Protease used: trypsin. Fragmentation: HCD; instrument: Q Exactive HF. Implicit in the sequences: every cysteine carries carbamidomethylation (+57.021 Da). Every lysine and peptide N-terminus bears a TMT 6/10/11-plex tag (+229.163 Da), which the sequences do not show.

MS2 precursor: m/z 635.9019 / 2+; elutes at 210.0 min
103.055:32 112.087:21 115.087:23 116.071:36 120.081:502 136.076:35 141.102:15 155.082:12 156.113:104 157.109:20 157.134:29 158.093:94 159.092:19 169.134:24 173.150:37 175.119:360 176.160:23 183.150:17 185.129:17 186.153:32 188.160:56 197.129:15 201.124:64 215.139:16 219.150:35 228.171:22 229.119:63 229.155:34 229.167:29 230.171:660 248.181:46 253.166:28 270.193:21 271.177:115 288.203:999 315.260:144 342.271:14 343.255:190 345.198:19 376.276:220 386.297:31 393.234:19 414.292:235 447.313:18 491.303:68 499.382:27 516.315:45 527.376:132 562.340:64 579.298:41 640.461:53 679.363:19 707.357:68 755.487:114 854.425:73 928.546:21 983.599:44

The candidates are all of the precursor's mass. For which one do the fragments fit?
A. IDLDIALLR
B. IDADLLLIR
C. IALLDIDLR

C. The matched b and y ions number 5 for A, 5 for B and 10 for C.

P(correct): 99%
Ion assignments:
y2: 288.203
cleaved tag: 230.171
y1: 175.119
b2: 414.292
b1: 343.255
a1: 315.260
b3: 527.376
y2-NH3: 271.177
b5: 755.487
y1-NH3: 158.093
LD-CO internal: 201.124
LD internal: 229.119
b4: 640.461
y4: 516.315
b7: 983.599
a2: 386.297
AL-CO internal: 157.134
a3: 499.382
y8: 928.546
y2-H2O: 270.193
Imm-R-NH3: 112.087
y1-H2O: 157.109
AL internal: 185.129